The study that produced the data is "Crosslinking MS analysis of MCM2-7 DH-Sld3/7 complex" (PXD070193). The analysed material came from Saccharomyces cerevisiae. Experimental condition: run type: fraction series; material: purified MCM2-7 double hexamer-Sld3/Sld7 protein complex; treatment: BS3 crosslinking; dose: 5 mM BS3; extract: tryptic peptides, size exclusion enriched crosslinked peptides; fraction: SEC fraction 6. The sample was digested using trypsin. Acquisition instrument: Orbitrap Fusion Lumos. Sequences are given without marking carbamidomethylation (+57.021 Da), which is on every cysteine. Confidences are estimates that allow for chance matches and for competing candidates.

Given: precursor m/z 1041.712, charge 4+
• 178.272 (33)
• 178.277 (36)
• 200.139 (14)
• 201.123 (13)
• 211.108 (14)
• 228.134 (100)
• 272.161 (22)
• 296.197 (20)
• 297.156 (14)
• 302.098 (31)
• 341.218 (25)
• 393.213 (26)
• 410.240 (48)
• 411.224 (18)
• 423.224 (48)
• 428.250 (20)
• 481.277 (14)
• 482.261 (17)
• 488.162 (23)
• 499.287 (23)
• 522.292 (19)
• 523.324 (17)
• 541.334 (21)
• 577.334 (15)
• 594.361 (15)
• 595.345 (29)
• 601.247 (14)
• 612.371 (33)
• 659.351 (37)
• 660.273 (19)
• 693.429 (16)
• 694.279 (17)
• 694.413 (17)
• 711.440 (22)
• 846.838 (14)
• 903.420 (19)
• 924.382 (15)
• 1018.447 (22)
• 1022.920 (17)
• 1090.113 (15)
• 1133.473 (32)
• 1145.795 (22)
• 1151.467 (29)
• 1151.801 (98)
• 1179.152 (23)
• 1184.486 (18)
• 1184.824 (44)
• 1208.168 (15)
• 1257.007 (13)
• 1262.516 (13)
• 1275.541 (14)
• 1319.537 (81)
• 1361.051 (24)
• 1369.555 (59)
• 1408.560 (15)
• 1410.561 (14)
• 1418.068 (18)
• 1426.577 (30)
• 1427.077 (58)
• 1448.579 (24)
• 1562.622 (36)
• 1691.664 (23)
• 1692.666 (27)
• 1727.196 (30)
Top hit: LNLSLAVGEDADINPEEHSN[-17.0265]SGAGVENEGEDDEDHVFEK - 0.45 or LNLSLAVGEDADIN[-17.0265]PEEHSNSGAGVENEGEDDEDHVFEK - 0.25
Precursor neutral mass: 4162.819 Da
Ions assigned (top candidate):
a2+	200.14
LS internal	201.12
b2-NH3+	211.11
b2+	228.13
SLA internal	272.16
GED internal	302.10
b3+	341.22
b4-H2O+	410.24
b4-NH3+	411.22
y3+	423.22
b4+	428.25
y4+	522.29
b5-H2O+	523.32
b5+	541.33
b6-H2O+	594.36
b6-NH3+	595.35
b6+	612.37
y5+	659.35
y11++	660.27
b7-H2O+	693.43
b7-NH3+	694.41
b7+	711.44
y7+	903.42
y16++	924.38
y8+	1018.45
y19-H2O++	1022.92
y9+	1133.47
y32+++	1151.80
y33+++	1184.82
y23++	1257.01
y10+	1262.52
y11+	1319.54
y25-H2O++	1361.05
y26-H2O++	1418.07
y26++	1427.08
y12+	1448.58
y13+	1562.62
y14+	1691.66
y14+ 13C	1692.67
y32++	1727.20